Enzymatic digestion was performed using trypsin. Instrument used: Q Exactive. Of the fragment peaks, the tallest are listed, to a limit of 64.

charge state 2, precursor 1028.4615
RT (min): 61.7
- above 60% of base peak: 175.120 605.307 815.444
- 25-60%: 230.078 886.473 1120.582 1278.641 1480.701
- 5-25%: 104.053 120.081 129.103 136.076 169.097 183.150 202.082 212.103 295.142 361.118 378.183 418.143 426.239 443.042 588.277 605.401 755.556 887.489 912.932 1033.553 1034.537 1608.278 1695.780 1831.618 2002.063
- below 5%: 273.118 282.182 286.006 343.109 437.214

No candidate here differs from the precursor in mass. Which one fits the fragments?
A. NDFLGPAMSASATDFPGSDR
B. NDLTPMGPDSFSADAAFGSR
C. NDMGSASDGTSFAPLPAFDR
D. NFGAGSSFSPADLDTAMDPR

NDMGSASDGTSFAPLPAFDR, listed as C.

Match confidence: 0.99
Annotated peaks: 175.120 is y1, 437.214 is y3, 605.307 is y5, 815.444 is y7, 886.473 is y8, 1033.553 is y9, 1120.582 is y10, 1278.641 is y12, 1480.701 is y14, 1695.780 is y17, 230.078 is b2, 361.118 is b3, 418.143 is b4, 273.118 is y2-NH3, 588.277 is y5-NH3, 343.109 is b3-H2O, 202.082 is a2, 169.097 is internal AP, 282.182 is internal APL, 104.053 is imm. M, 120.081 is imm. F